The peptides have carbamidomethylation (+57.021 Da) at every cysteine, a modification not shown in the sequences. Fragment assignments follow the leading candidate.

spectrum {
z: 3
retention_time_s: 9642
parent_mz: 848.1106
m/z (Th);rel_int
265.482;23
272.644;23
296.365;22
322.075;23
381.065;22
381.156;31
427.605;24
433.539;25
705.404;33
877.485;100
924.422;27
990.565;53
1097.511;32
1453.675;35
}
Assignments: {"y(7)+": 705.404, "y(9)+ +TA": 877.485, "y(10)+ +I": 990.565, "b(10)+": 1097.511, "b(14)+": 1453.675}
Sequence: SDQALHLMSNLAGDVITAAMTAAIK 60% or other 40%

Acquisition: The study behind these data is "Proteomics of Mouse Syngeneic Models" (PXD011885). The sample under study is from Mus musculus. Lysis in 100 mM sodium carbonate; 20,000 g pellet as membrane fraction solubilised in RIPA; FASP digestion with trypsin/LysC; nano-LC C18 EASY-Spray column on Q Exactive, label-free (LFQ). Sample details: strain: EL4; tumor type: T cell lymphoma; extract: membrane-enriched fraction. Protein cleavage by trypsin. MS/MS on Q Exactive, fragmentation by HCD.